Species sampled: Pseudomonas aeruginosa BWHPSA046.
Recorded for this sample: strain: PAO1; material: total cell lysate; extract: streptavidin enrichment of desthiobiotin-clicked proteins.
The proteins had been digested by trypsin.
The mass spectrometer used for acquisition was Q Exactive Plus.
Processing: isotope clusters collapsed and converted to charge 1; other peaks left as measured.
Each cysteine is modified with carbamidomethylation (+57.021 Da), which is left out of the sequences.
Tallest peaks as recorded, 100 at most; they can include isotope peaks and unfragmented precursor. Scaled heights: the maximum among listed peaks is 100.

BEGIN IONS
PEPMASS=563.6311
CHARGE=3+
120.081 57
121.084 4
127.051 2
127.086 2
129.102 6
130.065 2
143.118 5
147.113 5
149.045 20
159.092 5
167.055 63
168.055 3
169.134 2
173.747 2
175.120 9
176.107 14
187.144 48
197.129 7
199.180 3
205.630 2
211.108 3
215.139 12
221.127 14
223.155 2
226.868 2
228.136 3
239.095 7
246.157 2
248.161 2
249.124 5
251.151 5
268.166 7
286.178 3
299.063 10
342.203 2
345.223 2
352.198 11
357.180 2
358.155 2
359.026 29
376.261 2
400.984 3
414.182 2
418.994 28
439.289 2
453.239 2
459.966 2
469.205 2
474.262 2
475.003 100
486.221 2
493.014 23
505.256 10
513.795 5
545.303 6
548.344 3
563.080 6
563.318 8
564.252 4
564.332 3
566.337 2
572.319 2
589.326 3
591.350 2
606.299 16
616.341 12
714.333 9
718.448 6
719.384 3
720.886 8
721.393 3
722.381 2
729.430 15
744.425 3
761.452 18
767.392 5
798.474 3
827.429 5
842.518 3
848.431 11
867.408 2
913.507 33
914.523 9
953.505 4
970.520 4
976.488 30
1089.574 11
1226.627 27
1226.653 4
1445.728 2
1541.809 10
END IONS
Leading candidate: FTTIHIQELTCVAR, probability 0.99
Modified residues: only the fixed ones; Monoisotopic mass: 1687.8716 Da; Mass error: -0.1 ppm; Protein's organism: Pseudomonas aeruginosa; Residues whose order the peaks leave open: T3-I4
What each peak is: imm. F at 120.081, y8 at 976.488, y10 at 1226.627, y5 at 606.299, a2 at 221.127, y9 at 1089.574, internal-TIH at 352.198, y7 at 848.431, y13 at 1541.809, y4 at 505.256, y1 at 175.120, y12++ at 720.886, b2 at 249.124, imm. F isotope at 121.084, y12++ isotope at 721.393, y6 at 719.384, y3 at 345.223, y2 at 246.157